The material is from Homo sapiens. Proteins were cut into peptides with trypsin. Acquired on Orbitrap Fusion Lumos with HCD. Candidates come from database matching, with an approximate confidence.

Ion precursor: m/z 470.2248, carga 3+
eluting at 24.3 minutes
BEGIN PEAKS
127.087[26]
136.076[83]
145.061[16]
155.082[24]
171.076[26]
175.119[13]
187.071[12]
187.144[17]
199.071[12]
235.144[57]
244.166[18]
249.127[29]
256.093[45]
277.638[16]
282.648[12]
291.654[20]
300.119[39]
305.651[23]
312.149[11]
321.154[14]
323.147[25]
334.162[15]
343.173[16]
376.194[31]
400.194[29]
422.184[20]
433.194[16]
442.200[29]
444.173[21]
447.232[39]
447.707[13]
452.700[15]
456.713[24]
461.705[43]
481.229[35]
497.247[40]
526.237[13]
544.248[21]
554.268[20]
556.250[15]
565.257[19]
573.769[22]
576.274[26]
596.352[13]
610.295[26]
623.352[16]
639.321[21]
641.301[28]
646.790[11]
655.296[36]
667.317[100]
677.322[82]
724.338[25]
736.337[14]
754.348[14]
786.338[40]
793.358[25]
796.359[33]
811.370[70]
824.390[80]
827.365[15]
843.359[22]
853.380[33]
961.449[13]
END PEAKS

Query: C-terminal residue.
Arginine, i.e. R.

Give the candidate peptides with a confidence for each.
VYANHFTEAGGSR - very strong

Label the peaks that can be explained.
136.076 is imm(Y) | 175.119 is y1 | 235.144 is a2 | 323.147 is internal ANH | 376.194 is y4 | 447.232 is y5 | 481.229 is y9^2+ | 565.257 is b11-H2O^2+ | 573.769 is y11^2+ | 576.274 is y6 | 646.790 is y12-NH3^2+ | 655.296 is y12^2+ | 677.322 is y7 | 824.390 is y8 | 961.449 is y9

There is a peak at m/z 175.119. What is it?
The signal at m/z 175.119 corresponds to y1, namely the last residue (R), charge 1+.